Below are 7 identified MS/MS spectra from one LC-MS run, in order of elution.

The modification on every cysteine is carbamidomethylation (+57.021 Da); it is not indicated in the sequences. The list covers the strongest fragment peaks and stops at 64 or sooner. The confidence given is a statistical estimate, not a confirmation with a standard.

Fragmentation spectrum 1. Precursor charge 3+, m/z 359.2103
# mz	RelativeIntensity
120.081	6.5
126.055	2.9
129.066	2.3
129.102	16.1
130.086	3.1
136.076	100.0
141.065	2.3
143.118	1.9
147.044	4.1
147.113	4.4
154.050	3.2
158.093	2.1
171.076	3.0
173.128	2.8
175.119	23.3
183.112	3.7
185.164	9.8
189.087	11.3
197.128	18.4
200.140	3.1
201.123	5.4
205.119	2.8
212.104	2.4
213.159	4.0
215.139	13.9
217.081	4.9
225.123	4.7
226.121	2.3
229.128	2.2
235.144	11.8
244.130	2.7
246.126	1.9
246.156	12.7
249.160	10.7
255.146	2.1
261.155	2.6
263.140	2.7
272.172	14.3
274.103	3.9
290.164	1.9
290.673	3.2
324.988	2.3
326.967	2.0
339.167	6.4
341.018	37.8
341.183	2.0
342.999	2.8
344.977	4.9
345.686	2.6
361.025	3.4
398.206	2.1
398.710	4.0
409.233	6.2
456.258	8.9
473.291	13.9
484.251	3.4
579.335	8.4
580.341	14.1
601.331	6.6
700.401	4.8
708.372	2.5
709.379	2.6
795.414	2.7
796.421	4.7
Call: YVLVKDPNK - almost certain
Precursor mass error: +1.6 ppm
Neutral mass: 1074.609 Da
Order not fixed by the main ion series: Y1-V2, K5-P7
Peak assignments: 147.11 -> y1 +K, 261.16 -> y2 +N, 601.33 -> y5 +KDP, 700.40 -> y6 +V, 263.14 -> b2 +YV, 129.10 -> y1-H2O, 130.09 -> y1-NH3, 244.13 -> y2-NH3, 341.18 -> y3-NH3, 456.26 -> b8-H2O^2+, 235.14 -> a2, 136.08 -> immonium Y

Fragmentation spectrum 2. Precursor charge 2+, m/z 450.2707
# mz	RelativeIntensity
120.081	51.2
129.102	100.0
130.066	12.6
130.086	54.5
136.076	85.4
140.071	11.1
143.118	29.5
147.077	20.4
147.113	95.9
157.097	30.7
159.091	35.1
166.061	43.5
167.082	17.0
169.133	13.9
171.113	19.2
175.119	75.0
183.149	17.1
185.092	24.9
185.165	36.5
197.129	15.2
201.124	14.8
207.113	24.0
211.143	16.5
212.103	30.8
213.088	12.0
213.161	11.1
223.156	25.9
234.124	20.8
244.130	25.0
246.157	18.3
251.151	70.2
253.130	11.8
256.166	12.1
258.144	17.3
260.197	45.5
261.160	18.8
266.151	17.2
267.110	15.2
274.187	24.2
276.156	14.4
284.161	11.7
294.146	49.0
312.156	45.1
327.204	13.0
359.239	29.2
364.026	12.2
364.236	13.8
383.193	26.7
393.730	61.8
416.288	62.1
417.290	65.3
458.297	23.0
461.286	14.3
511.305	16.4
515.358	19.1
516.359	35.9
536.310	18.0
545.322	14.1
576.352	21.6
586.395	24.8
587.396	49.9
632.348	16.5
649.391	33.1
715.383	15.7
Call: IHLFLEK - almost certain
Precursor mass error: -0.9 ppm
Neutral mass: 898.527 Da
Order not fixed by the main ion series: none
Peak assignments: 147.11 -> y1 +K, 276.16 -> y2 +E, 536.31 -> y4 +FL, 649.39 -> y5 +L, 393.73 -> y6^2+ +H, 251.15 -> b2 +IH, 364.24 -> b3 +L, 511.31 -> b4 +F, 129.10 -> y1-H2O, 130.09 -> y1-NH3, 258.14 -> y2-H2O, 223.16 -> a2, 120.08 -> immonium F

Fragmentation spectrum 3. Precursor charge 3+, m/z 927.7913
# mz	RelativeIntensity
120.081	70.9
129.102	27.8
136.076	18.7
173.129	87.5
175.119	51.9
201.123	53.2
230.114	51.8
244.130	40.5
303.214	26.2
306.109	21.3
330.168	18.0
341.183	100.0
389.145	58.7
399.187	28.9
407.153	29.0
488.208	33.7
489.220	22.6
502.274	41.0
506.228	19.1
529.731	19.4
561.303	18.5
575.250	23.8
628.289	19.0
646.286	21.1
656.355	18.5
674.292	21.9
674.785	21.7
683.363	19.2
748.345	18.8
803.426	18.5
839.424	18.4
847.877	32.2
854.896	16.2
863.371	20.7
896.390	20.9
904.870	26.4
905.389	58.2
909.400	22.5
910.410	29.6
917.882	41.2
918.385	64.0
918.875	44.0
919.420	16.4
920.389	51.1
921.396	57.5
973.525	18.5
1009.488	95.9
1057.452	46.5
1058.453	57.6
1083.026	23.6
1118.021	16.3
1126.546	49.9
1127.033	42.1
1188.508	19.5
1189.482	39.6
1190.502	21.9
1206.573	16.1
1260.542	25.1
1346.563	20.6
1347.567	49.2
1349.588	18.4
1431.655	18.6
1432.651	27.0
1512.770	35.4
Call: TVESISFPNQDHQSTHAVIEGSLER - highly likely
Precursor mass error: +5.6 ppm
Neutral mass: 2780.352 Da
Order not fixed by the main ion series: T1-V2, S4-I5, P8-H16, A17-V18, I19-E20, G21-E24
Peak assignments: 175.12 -> y1 +R, 561.30 -> y5, 803.43 -> y7 +IE, 973.53 -> y9 +AV, 1009.49 -> y18^2+, 1083.03 -> y19^2+ +F, 1126.55 -> y20^2+ +S, 201.12 -> b2 +TV, 330.17 -> b3 +E, 244.13 -> y4-NH3^2+, 1118.02 -> y20-NH3^2+, 399.19 -> b4-H2O, 896.39 -> b16-NH3^2+, 173.13 -> a2, 120.08 -> immonium F

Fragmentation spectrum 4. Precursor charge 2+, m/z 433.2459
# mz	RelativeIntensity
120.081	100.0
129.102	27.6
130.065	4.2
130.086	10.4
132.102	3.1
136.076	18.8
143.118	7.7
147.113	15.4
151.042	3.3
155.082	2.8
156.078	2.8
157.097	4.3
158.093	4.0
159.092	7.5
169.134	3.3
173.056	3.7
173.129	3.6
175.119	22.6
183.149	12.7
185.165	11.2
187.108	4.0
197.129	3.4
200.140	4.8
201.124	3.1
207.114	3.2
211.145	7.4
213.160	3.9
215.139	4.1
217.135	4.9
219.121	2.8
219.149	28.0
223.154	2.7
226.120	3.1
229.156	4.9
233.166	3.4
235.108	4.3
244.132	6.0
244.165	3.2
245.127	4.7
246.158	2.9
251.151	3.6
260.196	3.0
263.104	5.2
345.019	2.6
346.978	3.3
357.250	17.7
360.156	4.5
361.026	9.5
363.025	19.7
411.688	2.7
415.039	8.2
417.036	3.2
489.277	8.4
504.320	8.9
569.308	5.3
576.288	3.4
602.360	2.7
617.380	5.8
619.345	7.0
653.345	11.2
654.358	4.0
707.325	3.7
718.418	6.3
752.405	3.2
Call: FVDFPIK - almost certain
Precursor mass error: +3.1 ppm
Neutral mass: 864.477 Da
Order not fixed by the main ion series: none
Peak assignments: 147.11 -> y1 +K, 260.20 -> y2 +I, 357.25 -> y3 +P, 504.32 -> y4 +F, 619.35 -> y5 +D, 718.42 -> y6 +V, 129.10 -> y1-H2O, 130.09 -> y1-NH3, 219.15 -> a2, 360.16 -> int. DFP, 120.08 -> immonium F

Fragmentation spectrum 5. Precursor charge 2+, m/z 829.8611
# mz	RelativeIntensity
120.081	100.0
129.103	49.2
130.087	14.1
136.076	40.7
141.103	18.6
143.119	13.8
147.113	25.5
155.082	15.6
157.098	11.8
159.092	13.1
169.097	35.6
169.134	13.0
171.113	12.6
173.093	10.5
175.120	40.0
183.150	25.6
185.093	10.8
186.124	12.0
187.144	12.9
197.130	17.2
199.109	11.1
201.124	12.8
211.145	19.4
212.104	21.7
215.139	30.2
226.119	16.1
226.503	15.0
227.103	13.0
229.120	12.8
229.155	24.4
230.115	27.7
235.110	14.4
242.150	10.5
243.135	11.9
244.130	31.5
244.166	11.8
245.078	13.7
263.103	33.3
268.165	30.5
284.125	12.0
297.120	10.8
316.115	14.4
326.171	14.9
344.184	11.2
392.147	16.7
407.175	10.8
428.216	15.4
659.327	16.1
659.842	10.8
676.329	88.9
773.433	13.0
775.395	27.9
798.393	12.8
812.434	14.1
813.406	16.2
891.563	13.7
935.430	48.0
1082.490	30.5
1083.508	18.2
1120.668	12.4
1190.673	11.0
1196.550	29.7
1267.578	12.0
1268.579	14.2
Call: FDEANFCVPCMIR - almost certain
Precursor mass error: +1.5 ppm
Neutral mass: 1657.708 Da
Order not fixed by the main ion series: F1-D2, P9-I12
Peak assignments: 175.12 -> y1 +R, 676.33 -> y5, 775.40 -> y6 +V, 935.43 -> y7 +C, 1082.49 -> y8 +F, 1196.55 -> y9 +N, 1267.58 -> y10 +A, 263.10 -> b2 +FD, 392.15 -> b3 +E, 235.11 -> a2, 316.12 -> int. DEA, 407.18 -> int. FCV, 120.08 -> immonium F, 1268.58 -> y10 iso1

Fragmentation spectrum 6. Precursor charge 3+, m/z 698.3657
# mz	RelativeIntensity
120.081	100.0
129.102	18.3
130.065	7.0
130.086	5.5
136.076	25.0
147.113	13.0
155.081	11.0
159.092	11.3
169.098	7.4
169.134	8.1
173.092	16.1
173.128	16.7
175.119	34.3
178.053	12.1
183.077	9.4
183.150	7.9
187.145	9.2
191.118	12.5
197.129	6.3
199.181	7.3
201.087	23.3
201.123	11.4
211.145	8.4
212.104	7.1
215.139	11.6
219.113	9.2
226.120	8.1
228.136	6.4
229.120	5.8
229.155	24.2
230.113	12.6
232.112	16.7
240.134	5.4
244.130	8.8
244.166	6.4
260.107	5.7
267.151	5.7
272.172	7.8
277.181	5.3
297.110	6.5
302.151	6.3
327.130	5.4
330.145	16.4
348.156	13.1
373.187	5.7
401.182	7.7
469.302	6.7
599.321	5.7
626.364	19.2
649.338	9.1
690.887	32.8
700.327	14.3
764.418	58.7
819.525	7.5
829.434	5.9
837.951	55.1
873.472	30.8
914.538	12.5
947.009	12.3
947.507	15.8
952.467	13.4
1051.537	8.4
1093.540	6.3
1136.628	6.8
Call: EAFAFFEANETPRPVVLR - highly likely
Precursor mass error: +0.5 ppm
Neutral mass: 2092.075 Da
Order not fixed by the main ion series: E1-A2, A8-E10, T11-L17
Peak assignments: 175.12 -> y1 +R, 469.30 -> y8^2+, 626.36 -> y11^2+ +ANE, 690.89 -> y12^2+ +E, 764.42 -> y13^2+ +F, 837.95 -> y14^2+ +F, 873.47 -> y15^2+ +A, 947.01 -> y16^2+ +F, 201.09 -> b2 +EA, 348.16 -> b3 +F, 819.53 -> y7-NH3, 829.43 -> y14-NH3^2+, 183.08 -> b2-H2O, 330.15 -> b3-H2O, 401.18 -> b4-H2O, 173.09 -> a2, 169.13 -> int. PV-CO, 191.12 -> int. AF-CO, 197.13 -> int. PV, 219.11 -> int. AF, 120.08 -> immonium F, 947.51 -> y16^2+ iso1

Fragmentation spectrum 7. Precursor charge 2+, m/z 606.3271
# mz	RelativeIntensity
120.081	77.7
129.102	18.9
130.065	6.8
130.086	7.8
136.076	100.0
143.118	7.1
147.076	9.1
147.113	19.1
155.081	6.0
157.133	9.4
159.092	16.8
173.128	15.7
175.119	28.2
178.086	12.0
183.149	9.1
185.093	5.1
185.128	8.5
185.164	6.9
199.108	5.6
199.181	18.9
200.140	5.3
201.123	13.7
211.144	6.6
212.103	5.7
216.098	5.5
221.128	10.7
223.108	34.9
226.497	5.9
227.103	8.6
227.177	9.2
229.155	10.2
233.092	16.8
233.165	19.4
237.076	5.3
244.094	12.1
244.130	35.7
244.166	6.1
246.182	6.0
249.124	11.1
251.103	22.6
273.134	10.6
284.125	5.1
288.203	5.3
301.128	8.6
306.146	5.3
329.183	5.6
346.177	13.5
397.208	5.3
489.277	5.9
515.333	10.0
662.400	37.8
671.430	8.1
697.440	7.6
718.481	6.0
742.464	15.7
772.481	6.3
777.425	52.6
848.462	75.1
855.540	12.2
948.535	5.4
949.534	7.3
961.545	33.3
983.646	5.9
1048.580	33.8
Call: YSLADFNILR - almost certain
Precursor mass error: +4.1 ppm
Neutral mass: 1210.640 Da
Order not fixed by the main ion series: N7-I8
Peak assignments: 175.12 -> y1 +R, 288.20 -> y2 +L, 515.33 -> y4 +NI, 662.40 -> y5 +F, 777.43 -> y6 +D, 848.46 -> y7 +A, 961.55 -> y8 +L, 1048.58 -> y9 +S, 251.10 -> b2 +YS, 233.09 -> b2-H2O, 346.18 -> b3-H2O, 223.11 -> a2, 157.13 -> int. LA-CO, 173.13 -> int. SL-CO, 185.13 -> int. LA, 199.18 -> int. IL-CO, 201.12 -> int. SL, 227.18 -> int. IL, 120.08 -> immonium F, 136.08 -> immonium Y

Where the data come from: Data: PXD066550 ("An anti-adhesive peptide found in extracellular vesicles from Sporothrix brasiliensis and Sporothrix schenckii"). This one is from Sporothrix sp. Extracellular vesicles were isolated from two sporotrichosis agents, Sporothrix brasiliensis and Sporothrix schenckii, grown on solid medium, and their protein cargo was characterised by label-free proteomics to find shared and species-specific components. Three biological replicates per species were run, mostly in technical duplicate. Peptides were generated by digestion with trypsin. Mass spectrometer: Orbitrap Exploris 480. Fragmentation method: HCD.